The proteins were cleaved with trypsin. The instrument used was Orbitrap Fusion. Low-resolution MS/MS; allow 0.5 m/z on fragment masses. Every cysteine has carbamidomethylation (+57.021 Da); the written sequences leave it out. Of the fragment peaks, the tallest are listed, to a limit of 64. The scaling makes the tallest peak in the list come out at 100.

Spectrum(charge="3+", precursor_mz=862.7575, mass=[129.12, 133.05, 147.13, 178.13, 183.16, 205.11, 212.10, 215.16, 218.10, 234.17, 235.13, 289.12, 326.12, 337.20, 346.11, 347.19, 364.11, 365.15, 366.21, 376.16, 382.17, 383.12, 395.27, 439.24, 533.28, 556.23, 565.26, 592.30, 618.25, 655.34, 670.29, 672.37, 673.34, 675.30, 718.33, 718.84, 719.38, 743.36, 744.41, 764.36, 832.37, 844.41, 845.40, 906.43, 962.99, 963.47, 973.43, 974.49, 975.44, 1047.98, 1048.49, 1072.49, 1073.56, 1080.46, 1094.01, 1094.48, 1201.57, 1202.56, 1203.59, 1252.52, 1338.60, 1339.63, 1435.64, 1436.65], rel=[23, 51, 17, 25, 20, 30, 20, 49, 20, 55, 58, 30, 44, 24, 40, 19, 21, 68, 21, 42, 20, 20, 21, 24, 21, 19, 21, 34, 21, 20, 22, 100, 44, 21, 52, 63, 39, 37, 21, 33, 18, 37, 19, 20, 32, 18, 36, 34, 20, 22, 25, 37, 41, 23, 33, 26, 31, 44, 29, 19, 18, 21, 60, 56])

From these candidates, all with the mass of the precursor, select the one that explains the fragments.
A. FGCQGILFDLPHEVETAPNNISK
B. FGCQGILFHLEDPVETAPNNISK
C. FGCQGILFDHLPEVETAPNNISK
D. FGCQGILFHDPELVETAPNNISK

Answer: A
Matching b and y ions: 19 for A, 15 for B, 15 for C and 15 for D.

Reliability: almost certain, 99%
Annotated peaks:
129.12 → y1-H2O
147.13 → y1
183.16 → b3²⁺
205.11 → b2
234.17 → y2
347.19 → y3
365.15 → b3
366.21 → b3 isotope
655.34 → y6-NH3
670.29 → y12²⁺
672.37 → y6
673.34 → y6 isotope
718.84 → y13²⁺
743.36 → y7
744.41 → y7 isotope
832.37 → y15²⁺
844.41 → y8
845.40 → y8 isotope
906.43 → b8-NH3 or y16²⁺
962.99 → y17²⁺
973.43 → y9
1047.98 → y19²⁺
1072.49 → y10
1201.57 → y11
1338.60 → y12
1435.64 → y13
1436.65 → y13 isotope